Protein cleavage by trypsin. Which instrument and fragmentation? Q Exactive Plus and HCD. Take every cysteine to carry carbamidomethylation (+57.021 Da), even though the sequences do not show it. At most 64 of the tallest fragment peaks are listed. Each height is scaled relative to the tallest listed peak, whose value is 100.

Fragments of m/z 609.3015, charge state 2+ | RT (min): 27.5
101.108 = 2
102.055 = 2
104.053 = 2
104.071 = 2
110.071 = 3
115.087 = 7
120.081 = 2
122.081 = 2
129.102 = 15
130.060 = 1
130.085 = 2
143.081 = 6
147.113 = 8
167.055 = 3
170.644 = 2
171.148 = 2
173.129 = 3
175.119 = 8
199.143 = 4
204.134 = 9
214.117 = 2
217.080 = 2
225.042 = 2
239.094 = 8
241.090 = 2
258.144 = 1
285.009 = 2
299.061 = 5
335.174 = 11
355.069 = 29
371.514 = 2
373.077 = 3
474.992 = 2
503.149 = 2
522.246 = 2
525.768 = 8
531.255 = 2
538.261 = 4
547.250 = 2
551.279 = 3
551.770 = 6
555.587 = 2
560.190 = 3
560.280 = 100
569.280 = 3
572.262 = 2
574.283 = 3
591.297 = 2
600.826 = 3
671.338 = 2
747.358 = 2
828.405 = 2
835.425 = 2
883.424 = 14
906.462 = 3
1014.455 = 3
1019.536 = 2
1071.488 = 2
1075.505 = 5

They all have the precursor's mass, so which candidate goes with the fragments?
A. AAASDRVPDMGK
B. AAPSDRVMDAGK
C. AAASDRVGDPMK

Answer: A, AAASDRVPDMGK.

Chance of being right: 99%
Peak identities: 101.108: imm. K | 104.053: imm. M | 115.087: a2 | 129.102: y1-H2O | 130.085: y1-NH3 | 143.081: b2 | 147.113: y1 | 204.134: y2 | 214.117: b3 | 335.174: y3 | 538.261: y10²⁺ | 547.250: y5 | 671.338: b7 | 883.424: b9 | 1014.455: b10 | 1071.488: b11 | 1075.505: y10